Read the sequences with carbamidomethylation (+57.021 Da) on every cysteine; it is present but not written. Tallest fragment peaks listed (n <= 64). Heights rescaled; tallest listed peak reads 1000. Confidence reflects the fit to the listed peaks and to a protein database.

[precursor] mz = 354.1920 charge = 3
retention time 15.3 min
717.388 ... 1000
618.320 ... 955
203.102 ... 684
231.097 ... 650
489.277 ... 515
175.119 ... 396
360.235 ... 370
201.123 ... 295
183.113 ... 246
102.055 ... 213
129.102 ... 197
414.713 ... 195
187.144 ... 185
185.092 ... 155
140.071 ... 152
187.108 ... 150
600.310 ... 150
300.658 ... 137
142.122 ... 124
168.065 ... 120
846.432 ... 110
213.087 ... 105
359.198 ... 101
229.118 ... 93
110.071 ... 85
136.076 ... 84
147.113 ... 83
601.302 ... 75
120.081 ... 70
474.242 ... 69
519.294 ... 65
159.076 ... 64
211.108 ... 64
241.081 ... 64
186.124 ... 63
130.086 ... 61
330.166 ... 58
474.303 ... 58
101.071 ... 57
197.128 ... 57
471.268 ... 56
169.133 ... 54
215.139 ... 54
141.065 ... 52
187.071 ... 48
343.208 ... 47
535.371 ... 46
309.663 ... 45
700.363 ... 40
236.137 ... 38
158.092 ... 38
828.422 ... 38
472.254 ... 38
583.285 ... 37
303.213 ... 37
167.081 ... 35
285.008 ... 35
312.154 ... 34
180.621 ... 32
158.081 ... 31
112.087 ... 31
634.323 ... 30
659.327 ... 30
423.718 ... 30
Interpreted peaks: 175.12 y1; 303.21 y2; 360.24 y3; 180.62 y3^2+; 489.28 y4; 618.32 y5; 309.66 y5^2+; 717.39 y6; 359.20 y6^2+; 846.43 y7; 423.72 y7^2+; 474.24 y8^2+; 215.14 b2; 158.09 y1-17; 343.21 y3-17; 471.27 y4-18; 472.25 y4-17; 236.14 y4-18^2+; 600.31 y5-18; 300.66 y5-18^2+; 700.36 y6-17; 828.42 y7-18; 414.71 y7-18^2+; 197.13 b2-18; 187.14 a2; 159.08 int. EG-28; 186.12 int. GK; 187.07 int. EG; 201.12 int. EV-28; 203.10 int. TE-28; 211.11 int. EV-18; 213.09 int. TE-18; 229.12 int. EV; 231.10 int. TE; 312.15 int. TEV-18; 330.17 int. TEV; 102.06 immonium E; 112.09 immonium R-17
Possible sequences:
* ITEVEEGKR - 0.99
PTMs: none
Bonds covered: 8 of 8
From protein: 3-hydroxyacyl-[acyl-carrier-protein] dehydratase FabZ (fabZ, A0A0D7XMY2)
Position in protein: 23-31
Residues the ladder does not order: none

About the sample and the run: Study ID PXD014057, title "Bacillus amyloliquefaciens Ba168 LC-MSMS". This one is from Bacillus amyloliquefaciens. Culture supernatant proteins precipitated with ammonium sulfate, FASP digestion with trypsin, C18 desalting; nanoLC-MS/MS on C18 (60 min gradient) with Q Exactive, positive mode, data-dependent top10 HCD. Experimental condition: strain: Ba168 (CGMCC 6462); material: culture supernatant proteins; medium: inorganic nitrogen medium (glucose, ammonium sulfate); time: 72 h; extract: ammonium sulfate precipitate, tryptic digest. The digesting enzyme was trypsin. These spectra were measured on Q Exactive.